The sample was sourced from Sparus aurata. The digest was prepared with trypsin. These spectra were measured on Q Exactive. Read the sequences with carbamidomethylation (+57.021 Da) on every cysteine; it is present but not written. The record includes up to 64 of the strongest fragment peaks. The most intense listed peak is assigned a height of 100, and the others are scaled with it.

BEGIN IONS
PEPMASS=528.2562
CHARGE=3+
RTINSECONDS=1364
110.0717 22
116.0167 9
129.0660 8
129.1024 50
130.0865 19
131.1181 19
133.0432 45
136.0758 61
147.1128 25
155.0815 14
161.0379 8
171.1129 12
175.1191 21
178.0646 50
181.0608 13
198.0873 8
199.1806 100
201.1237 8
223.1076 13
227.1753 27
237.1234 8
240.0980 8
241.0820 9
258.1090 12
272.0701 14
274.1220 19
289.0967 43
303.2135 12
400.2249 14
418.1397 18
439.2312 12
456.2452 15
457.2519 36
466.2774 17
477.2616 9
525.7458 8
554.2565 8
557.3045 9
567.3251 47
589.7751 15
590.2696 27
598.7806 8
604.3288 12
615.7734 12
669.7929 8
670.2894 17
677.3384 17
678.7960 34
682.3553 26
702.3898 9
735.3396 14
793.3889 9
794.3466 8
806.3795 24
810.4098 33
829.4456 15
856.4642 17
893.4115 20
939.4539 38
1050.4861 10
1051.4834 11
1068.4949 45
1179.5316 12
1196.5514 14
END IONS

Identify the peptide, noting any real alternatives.
* ILCQEEQDTYRK, very strong, 99%

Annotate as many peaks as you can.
{"y1-H2O": 129.1024, "y1-NH3": 130.0865, "C(cam) immonium": 133.0432, "Y immonium": 136.0758, "y1": 147.1128, "a2": 199.1806, "b2": 227.1753, "internal QE-H2O": 240.0980, "internal QE": 258.1090, "internal LC": 274.1220, "internal CQ": 289.0967, "y2": 303.2135, "internal CQE": 418.1397, "y3": 466.2774, "y8-H2O^2": 525.7458, "y4": 567.3251, "y9-H2O^2": 589.7751, "y9-NH3^2": 590.2696, "y9^2": 598.7806, "y10-H2O^2": 669.7929, "y10-NH3^2": 670.2894, "y10^2": 678.7960, "y5": 682.3553, "y11^2": 735.3396, "y6-NH3": 793.3889, "y6": 810.4098, "y7": 939.4539, "y8-H2O": 1050.4861, "y8-H2O+i": 1051.4834, "y8": 1068.4949, "y9-NH3": 1179.5316, "y9": 1196.5514}